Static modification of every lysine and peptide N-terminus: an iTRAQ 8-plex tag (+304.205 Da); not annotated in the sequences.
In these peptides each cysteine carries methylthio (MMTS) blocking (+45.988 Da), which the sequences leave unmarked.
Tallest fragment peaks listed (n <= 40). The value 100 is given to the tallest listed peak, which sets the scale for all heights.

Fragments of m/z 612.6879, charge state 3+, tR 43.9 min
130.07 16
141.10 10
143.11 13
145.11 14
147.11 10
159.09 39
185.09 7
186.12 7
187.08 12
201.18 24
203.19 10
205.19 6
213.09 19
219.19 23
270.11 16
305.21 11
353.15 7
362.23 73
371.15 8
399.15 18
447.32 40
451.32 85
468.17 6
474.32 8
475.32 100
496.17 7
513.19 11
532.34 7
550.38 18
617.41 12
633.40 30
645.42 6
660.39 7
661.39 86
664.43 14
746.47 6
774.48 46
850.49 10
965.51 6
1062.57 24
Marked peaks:
mz,ion
159.09,immonium W
270.11,internal PDG
305.21,tag ion
362.23,b1+
447.32,a2+
451.32,y1+
475.32,b2+
513.19,internal PDGEN
550.38,y2+
633.40,a3+
661.39,b3+
664.43,y3+
774.48,b4+
850.49,y5+
965.51,y6+
1062.57,y7+
Top candidate: GIWIPDGENVK (very strong)
Backbone bonds with an ion: 9 of 10
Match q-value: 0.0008
Protein match: Receptor tyrosine-protein kinase erbB-2 (ERBB2, P04626)
Position in protein: 737-747

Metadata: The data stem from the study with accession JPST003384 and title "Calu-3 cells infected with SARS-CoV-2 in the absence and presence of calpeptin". The sample under study is from Homo sapiens. The sample: strain: Calu-3; material: cells. The proteins had been digested by trypsin. The instrument was TripleTOF 5600.